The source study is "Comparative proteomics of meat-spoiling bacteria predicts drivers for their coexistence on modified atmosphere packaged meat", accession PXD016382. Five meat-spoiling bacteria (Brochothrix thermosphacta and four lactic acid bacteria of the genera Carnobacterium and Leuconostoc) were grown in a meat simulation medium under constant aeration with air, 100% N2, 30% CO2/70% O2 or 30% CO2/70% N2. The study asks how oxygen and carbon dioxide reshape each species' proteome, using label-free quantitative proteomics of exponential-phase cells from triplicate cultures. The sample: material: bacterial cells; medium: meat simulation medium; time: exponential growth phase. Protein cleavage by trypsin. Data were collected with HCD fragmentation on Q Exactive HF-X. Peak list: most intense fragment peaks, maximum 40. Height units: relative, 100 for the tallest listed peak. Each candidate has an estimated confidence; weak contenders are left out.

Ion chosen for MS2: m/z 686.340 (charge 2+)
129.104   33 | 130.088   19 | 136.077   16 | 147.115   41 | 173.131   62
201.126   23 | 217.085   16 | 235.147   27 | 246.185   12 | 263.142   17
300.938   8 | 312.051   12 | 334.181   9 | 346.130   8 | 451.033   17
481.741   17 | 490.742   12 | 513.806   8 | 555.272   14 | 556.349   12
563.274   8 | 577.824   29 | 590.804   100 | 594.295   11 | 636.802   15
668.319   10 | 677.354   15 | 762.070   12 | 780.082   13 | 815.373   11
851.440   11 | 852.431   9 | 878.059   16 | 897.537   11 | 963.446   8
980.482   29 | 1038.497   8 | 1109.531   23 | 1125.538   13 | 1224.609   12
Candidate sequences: {"VYAADEQRYEK": "99%"}
Modifications: none; Molecular formula: C60H90N16O21; Theoretical neutral mass: 1370.6466 Da; Bonds covered: 5 of 10; Stretches of unproven order: A4-D5, E6-E10
Fragment assignments: [(147.115, "y1"), (852.431, "y6"), (1038.497, "y8"), (1109.531, "y9"), (555.272, "y9^2"), (636.802, "y10^2"), (263.142, "b2"), (334.181, "b3"), (129.104, "y1-18"), (130.088, "y1-17"), (235.147, "a2"), (136.077, "immonium Y")]
Likely also present: TDEQNARPVNVK, charge 2, m/z 685.87; its peaks: b2 217.085, y2 246.185, b3 346.130, y5 556.349, b7 815.373, y8 897.537, b10 1125.538, b11 1224.609